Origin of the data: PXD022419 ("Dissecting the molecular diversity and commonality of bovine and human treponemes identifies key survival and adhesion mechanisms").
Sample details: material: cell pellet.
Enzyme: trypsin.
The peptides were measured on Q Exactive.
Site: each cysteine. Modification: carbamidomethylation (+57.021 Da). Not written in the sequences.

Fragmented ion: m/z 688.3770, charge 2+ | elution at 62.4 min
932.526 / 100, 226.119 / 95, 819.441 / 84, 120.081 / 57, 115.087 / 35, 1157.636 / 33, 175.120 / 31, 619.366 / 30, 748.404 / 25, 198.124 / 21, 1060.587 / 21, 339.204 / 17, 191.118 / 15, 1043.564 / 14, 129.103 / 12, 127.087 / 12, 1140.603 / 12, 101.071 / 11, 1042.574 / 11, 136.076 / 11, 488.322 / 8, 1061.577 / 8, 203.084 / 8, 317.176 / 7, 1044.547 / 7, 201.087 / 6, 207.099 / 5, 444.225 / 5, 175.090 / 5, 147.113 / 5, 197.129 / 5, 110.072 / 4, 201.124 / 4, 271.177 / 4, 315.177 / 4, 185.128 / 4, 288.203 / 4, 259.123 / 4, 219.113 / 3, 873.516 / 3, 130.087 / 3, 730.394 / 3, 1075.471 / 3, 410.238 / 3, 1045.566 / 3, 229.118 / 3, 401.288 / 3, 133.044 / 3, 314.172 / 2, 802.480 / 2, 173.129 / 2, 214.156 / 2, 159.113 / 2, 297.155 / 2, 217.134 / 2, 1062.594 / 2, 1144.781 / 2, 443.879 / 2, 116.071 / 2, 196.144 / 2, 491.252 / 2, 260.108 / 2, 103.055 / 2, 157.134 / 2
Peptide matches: {"FAPQLAEMSLLR": "99%"}
Mods: none
Molecular formula: C62H102N16O17S
Error: +4.7 ppm
Intensity explained: 79%
Cleavages seen: 10 of 11
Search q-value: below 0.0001
Source protein: Single-stranded-DNA-specific exonuclease RecJ (HMPREF9195_00541, A0AA87TFT4)
Neutral mass: 1374.739 Da
Stretches of unproven order: F1-A2
Annotated peaks: 175.120 y1 | 288.203 y2 | 401.288 y3 | 488.322 y4 | 619.366 y5 | 748.404 y6 | 819.441 y7 | 932.526 y8 | 1060.587 y9 | 1157.636 y10 | 219.113 b2 | 444.225 b4 | 271.177 y2-17 | 730.394 y6-18 | 1042.574 y9-18 | 1043.564 y9-17 | 1140.603 y10-17 | 191.118 a2 | 157.134 int LA-28 | 173.129 int SL-28 | 185.128 int LA | 198.124 int PQ-28 | 201.087 int AE | 201.124 int SL | 226.119 int PQ | 297.155 int APQ | 314.172 int LAE | 339.204 int PQL | 410.238 int APQL | 101.071 immonium Q | 120.081 immonium F